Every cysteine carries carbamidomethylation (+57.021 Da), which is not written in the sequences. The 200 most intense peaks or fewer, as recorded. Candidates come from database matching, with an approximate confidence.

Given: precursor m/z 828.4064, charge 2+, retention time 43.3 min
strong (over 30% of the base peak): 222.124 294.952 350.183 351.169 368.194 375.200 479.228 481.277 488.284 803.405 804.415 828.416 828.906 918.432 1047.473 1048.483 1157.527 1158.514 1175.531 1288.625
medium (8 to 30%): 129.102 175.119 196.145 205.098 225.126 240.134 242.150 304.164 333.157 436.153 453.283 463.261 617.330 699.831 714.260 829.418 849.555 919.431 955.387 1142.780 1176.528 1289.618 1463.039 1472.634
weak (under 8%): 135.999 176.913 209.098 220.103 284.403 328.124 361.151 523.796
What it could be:
1) (-17.03)-QKQIQEDWELAER [99%]
PTMs: cyclisation to pyroglutamate on the N-terminus
Explained intensity: 72%
Source protein: Rab5 GDP/GTP exchange factor (RABGEF1, Q9UJ41)
What each peak is: 175.119 = y1 | 222.124 = b2-H2O | 240.134 = b2 | 242.150 = internal QI | 304.164 = y2 | 350.183 = b3-H2O | 351.169 = b3-NH3 | 368.194 = b3 | 375.200 = y3 | 453.283 = a4 | 463.261 = b4-H2O | 481.277 = b4 | 488.284 = y4 | 617.330 = y5 | 699.831 = y11-H2O²⁺ | 803.405 = y6 | 804.415 = y6 M+1 | 918.432 = y7 | 919.431 = y7 M+1 | 1047.473 = y8 | 1048.483 = y8 M+1 | 1157.527 = y9-H2O | 1158.514 = y9-NH3 | 1175.531 = y9 | 1176.528 = y9 M+1 | 1288.625 = y10 | 1289.618 = y10 M+1

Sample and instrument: Organism(s): Homo sapiens. The sample was digested using trypsin. MS2 fragmentation method: HCD.